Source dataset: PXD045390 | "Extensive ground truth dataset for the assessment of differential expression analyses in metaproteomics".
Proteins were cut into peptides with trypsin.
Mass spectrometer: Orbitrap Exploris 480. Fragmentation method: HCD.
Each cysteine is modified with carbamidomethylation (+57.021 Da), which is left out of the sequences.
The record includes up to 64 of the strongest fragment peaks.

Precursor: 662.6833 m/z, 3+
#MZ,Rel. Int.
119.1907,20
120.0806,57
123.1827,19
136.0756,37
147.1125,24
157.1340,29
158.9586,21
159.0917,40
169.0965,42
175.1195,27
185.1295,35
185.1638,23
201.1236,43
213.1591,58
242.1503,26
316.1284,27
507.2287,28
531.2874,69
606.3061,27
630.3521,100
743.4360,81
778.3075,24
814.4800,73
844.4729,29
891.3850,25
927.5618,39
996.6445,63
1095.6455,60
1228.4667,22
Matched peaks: y1 +R = 175.12, y4 +NEL = 531.29, y5 +V = 630.35, y6 +I = 743.44, y7 +A = 814.48, y8 +L = 927.56, y10 +PA = 1095.65, b6 = 778.31, b7 +I = 891.39, int. AL-CO = 157.13, int. PA = 169.10, int. AL = 185.13, int. IV-CO = 185.16, int. IV = 213.16, int. WE = 316.13, imm W = 159.09
Assignment: ETTMWEIPALAIVNELR
Confidence: almost certain
Modified residues: none | Error: -0.6 ppm | Explained intensity: 64% | Bonds covered: 8 of 16 | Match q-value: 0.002 | Measured neutral mass: 1985.028 Da | Order taken from the database: E1-E6, P8-A9, N14-L16